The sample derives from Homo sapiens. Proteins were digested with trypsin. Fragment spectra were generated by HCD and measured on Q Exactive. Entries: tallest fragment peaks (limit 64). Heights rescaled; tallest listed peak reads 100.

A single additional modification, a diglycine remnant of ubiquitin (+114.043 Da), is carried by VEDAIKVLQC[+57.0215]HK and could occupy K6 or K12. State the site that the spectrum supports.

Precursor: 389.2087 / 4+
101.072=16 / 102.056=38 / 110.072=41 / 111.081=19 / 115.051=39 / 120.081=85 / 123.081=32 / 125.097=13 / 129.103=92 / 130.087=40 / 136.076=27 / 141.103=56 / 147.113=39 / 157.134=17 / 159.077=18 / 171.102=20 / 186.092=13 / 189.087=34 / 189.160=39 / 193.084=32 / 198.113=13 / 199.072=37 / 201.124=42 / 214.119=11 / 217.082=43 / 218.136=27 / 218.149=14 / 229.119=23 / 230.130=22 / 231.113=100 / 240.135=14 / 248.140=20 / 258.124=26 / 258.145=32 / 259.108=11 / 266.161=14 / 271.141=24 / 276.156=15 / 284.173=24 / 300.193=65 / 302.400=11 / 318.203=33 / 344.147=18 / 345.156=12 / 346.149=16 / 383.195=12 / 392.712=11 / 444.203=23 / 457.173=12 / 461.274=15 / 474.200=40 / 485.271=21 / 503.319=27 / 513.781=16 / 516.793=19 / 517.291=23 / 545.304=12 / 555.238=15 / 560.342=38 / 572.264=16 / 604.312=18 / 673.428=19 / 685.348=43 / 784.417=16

The fragment evidence, y1 at 147.113, y2 at 284.173 and y5 at 685.348, agrees with K6 but not with K12. Result: site K6, VEDAIK[+114.0429]VLQC[+57.0215]HK.

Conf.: 99%
Assigned peaks: 129.103 [y1-H2O], 685.348 [y5], 201.124 [a2], 110.072 [immonium H], 130.087 [y1-NH3], 147.113 [y1], 102.056 [immonium E], 284.173 [y2], 444.203 [y3], 229.119 [b2], 344.147 [b3], 513.781 [y7++], 572.264 [y4], 101.072 [immonium Q], 784.417 [y6], 555.238 [y4-NH3], 266.161 [y2-H2O], 392.712 [y6++]